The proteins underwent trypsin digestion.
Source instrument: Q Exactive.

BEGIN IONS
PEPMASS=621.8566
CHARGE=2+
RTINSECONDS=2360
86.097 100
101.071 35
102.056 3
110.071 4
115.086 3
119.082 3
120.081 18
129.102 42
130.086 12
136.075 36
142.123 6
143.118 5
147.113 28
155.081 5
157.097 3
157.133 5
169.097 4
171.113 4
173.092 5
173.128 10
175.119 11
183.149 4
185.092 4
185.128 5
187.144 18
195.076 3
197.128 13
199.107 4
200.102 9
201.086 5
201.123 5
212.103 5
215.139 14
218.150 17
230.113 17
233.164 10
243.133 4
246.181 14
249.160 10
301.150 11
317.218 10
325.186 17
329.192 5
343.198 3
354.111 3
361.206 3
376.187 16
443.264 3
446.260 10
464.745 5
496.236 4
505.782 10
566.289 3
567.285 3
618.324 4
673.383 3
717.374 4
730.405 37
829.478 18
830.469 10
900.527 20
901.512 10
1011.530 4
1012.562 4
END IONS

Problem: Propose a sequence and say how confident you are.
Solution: ITQAVGNLEVAK
Est. probability: 99%
Alternatives: -

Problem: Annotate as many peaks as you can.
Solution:
- y1, 147.113
- y2, 218.150
- y3, 317.218
- y4, 446.260
- y6, 673.383
- y7, 730.405
- y8, 829.478
- b2, 215.139
- b3, 343.198
- y1-H2O, 129.102
- y1-NH3, 130.086
- y2-NH3, 201.123
- y10-H2O^2, 505.782
- b2-H2O, 197.128
- b3-H2O, 325.186
- a2, 187.144
- internal AV-CO, 143.118
- internal VG, 157.097
- internal AV, 171.113
- internal QA, 200.102
- internal TQ-H2O, 212.103
- internal TQ, 230.113
- internal LE, 243.133
- internal TQA, 301.150
- imm. L/I, 86.097
- imm. Q, 101.071
- imm. E, 102.056

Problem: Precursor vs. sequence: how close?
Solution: +0.6 ppm, based on a calculated m/z of 621.8563.

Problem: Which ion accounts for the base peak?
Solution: The signal at m/z 86.097 is annotated imm. L/I: the immonium ion of leucine or isoleucine.